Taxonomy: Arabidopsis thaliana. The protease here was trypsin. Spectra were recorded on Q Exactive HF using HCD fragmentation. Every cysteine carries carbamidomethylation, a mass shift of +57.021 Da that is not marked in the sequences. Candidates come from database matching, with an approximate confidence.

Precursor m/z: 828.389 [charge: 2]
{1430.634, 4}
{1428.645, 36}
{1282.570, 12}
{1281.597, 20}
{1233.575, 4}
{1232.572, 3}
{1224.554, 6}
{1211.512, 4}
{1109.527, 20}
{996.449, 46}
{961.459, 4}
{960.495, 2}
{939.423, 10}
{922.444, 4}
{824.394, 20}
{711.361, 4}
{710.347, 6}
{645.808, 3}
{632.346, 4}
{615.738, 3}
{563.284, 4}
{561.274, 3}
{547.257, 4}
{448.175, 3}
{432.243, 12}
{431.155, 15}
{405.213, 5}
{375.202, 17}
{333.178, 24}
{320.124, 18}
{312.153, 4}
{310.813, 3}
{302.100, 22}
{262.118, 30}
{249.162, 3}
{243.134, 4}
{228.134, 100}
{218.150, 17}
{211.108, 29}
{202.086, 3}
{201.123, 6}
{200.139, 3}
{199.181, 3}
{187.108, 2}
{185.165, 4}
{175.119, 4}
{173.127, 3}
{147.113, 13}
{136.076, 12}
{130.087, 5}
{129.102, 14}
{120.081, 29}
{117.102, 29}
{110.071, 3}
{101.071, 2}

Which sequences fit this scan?
VQFGDLGN[Deamidated]NFMVDAK
Estimated confidence: probable

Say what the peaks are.
147.113 [y1], 218.150 [y2], 333.178 [y3], 432.243 [y4], 563.284 [y5], 710.347 [y6], 824.394 [y7], 939.423 [y8], 996.449 [y9], 1109.527 [y10], 1428.645 [y13], 228.134 [b2], 375.202 [b3], 547.257 [b5], 129.102 [y1-H2O], 130.087 [y1-NH3], 201.123 [y2-NH3], 211.108 [b2-NH3], 200.139 [a2], 262.118 [NF internal], 320.124 [FGD internal], 101.071 [imm Q], 120.081 [imm F]

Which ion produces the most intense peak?
The peak at m/z 228.134 is b2: the first 2 residues (VQ), charge 1+.

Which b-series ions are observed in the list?
b2, b3 and b5.